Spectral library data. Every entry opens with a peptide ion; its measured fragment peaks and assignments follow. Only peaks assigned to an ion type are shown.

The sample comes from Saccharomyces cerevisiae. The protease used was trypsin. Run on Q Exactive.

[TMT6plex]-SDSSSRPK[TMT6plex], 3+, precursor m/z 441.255
112.087 25 immonium R-NH3
230.171 98 cleaved tag
237.168 16 y2++
317.203 11 b1+
376.277 36 y1+
425.218 17 b6++
432.230 41 b2+
435.251 11 precursor-H2O+++
445.767 44 y6++
473.329 100 y2+
519.262 18 b3+
578.299 11 a4+
606.294 20 b4+
Reliability: 0.99

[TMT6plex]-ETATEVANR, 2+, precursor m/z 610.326
112.087 9 immonium R-NH3
158.092 14 y1-NH3+
175.119 63 y1+
230.171 100 cleaved tag
272.136 16 y2-NH3+
289.162 8 y2+
331.219 22 a1+
359.213 30 b1+
459.266 16 y4+
460.261 11 b2+
531.299 21 b3+
588.317 11 y5+
614.335 11 b4-H2O+
632.347 17 b4+
689.360 8 y6+
733.394 13 a5+
743.378 10 b5-H2O+
760.398 10 y7+
761.389 74 b5+
860.459 20 b6+
861.443 36 y8+
Reliability: 0.99

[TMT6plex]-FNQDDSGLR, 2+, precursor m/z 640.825
112.087 7 immonium R-NH3
158.093 15 y1-NH3+
175.119 48 y1+
230.171 100 cleaved tag
349.245 8 a1+
377.239 12 b1+
432.257 51 y4+
547.285 15 y5+
734.369 10 b4+
849.397 14 b5+
Reliability: 0.98

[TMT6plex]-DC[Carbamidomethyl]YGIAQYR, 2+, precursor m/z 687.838
112.087 9 immonium R-NH3
136.076 46 immonium Y
158.093 32 y1-NH3+
175.119 65 y1+
200.104 10 internal-AQ
230.171 62 cleaved tag
321.157 22 y2-NH3+
338.183 11 y2+
345.198 34 b1+
381.124 16 internal-C[Carbamidomethyl]YG
477.234 13 a2+
505.229 26 b2+
537.280 9 y4+
640.298 15 a3+
668.293 16 b3+
707.386 18 y6+
725.314 100 b4+
810.404 32 a5+
838.398 58 b5+
870.452 13 y7+
909.436 42 b6+
1030.480 65 y8+
1037.495 19 b7+
Reliability: 0.99